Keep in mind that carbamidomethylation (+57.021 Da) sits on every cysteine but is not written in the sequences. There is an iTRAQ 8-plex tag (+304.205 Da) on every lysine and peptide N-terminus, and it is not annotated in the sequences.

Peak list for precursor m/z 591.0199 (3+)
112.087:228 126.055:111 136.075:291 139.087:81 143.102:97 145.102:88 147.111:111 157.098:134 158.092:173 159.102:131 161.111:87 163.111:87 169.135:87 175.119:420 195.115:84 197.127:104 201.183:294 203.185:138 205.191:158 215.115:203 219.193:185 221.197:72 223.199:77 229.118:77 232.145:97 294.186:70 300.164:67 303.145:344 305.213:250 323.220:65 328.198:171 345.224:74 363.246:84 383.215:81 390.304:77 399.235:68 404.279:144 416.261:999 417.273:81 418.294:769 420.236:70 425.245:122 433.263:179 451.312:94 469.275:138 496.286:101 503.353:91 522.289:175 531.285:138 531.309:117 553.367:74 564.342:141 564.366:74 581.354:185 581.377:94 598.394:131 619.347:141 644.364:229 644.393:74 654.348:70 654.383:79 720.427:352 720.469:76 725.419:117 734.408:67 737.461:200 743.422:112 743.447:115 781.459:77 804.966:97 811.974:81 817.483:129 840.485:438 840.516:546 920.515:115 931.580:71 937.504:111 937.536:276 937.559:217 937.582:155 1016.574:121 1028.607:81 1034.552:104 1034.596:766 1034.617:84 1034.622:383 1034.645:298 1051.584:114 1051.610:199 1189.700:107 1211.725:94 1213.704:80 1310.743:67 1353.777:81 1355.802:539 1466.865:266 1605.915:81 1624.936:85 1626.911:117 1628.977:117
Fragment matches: 175.119 = y1 +R, 232.145 = y2 +G, 345.224 = y3 +L, 416.261 = y4 +A, 531.285 = y5 +D, 644.364 = y6 +L, 743.447 = y7 +V, 840.485 = y8 +P, 937.536 = y9 +P, 469.275 = y9(2+), 1034.596 = y10 +P, 1353.777 = y12 +YR, 418.294 = b1 +L, 581.354 = b2 +Y, 737.461 = b3 +R, 931.580 = b5 +PP, 1028.607 = b6 +P, 564.342 = b7(2+) +V, 1355.802 = b9 +LD, 158.092 = y1-17, 215.115 = y2-17, 328.198 = y3-17, 399.235 = y4-17, 725.419 = y7-18, 920.515 = y9-17, 1016.574 = y10-18, 720.427 = b3-17, 817.483 = b4-17, 390.304 = a1, 553.367 = a2, 169.135 = PV-28 internal, 197.127 = PV internal, 229.118 = LD internal, 522.289 = PPVLD internal, 619.347 = PPPVLD internal, 112.087 = Imm-R-17, 136.075 = Imm-Y, 305.213 = cleaved tag
Proposed peptide: LYRPPPVLDALGR (prob. 99%)
Mods: only the fixed ones | Elemental formula: C75[13C]7H135N22[15N]O20 | Monoisotopic mass: 1770.0459 Da | Precursor error: -4.5 ppm | Intensity explained: 52% | Protein match: TOG domain-containing protein (GCN1, A0ABI7ZU50) | Residues: 1253-1265 | Precursor neutral mass: 1770.038 Da | Residues whose order the peaks leave open: none

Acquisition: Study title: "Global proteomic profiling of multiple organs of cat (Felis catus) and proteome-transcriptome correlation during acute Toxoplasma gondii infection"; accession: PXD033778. In terms of species, the sample is from Felis catus. Experimental condition: time: 7 days post-infection. The digesting enzyme was trypsin. The data come from TripleTOF 5600.